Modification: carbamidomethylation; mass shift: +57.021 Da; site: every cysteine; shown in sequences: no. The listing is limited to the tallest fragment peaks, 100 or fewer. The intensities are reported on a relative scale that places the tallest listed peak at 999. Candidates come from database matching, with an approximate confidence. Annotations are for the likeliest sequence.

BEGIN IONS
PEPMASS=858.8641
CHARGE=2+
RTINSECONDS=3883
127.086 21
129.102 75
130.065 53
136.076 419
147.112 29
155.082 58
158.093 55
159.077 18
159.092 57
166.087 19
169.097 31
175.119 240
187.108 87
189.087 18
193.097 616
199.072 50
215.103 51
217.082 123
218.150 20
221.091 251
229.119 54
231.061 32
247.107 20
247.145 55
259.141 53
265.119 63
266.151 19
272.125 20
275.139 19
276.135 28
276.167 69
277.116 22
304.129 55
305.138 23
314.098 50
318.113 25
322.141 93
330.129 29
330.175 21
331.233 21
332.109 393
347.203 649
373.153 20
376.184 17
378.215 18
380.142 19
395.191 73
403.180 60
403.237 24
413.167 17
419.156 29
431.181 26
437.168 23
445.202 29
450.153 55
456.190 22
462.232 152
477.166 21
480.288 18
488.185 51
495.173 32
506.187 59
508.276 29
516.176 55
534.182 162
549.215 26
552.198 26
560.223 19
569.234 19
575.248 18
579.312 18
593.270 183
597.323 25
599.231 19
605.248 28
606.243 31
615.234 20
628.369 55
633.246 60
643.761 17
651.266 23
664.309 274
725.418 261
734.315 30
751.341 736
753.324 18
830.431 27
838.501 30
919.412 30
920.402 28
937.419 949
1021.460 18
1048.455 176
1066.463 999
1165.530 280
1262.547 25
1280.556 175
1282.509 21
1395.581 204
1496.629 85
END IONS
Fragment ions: 175.119 [y1+], 276.167 [y2+], 347.203 [y3+], 462.232 [y4+], 593.270 [y5+], 664.309 [y6+], 751.341 [y7+], 937.419 [y8+], 1066.463 [y9+], 1165.530 [y10+], 1280.556 [y11+], 1395.581 [y12+], 1496.629 [y13+], 221.091 [b2+], 322.141 [b3+], 437.168 [b4+], 552.198 [b5+], 651.266 [b6+], 158.093 [y1-NH3+], 259.141 [y2-NH3+], 330.175 [y3-NH3+], 445.202 [y4-NH3+], 734.315 [y7-NH3+], 919.412 [y8-H2O+], 920.402 [y8-NH3+], 1048.455 [y9-H2O+], 1262.547 [y11-H2O+], 304.129 [b3-H2O+], 419.156 [b4-H2O+], 534.182 [b5-H2O+], 633.246 [b6-H2O+], 193.097 [a2+], 159.077 [int SA], 187.108 [int DV-CO], 189.087 [int TD-CO], 199.072 [int TD-H2O], 215.103 [int DV], 217.082 [int TD], 229.119 [int VE], 231.061 [int DD], 247.107 [int YT-H2O], 265.119 [int YT], 314.098 [int TDD-H2O], 318.113 [int AMD], 330.129 [int DDV], 332.109 [int TDD], 380.142 [int YTD], 431.181 [int TDDV], 495.173 [int YTDD], 136.076 [imm. Y], 159.092 [imm. W]
Top candidate: GYTDDVEWSAMDATR, probability 99%
Chemical formula: C72H105N19O28S | Backbone bonds with an ion: 13 of 14 | Observed mass: 1715.714 Da | Order not fixed by the main ion series: G1-Y2

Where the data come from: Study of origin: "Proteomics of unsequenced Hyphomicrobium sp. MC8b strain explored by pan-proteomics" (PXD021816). Organism of origin: Hyphomicrobium sp. MC8b. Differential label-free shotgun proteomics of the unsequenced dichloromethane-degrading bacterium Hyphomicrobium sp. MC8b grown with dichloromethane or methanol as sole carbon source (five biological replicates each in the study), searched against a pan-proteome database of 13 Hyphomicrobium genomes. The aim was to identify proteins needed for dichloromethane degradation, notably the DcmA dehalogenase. Digestion enzyme: trypsin. Instrument for these spectra: Q Exactive HF.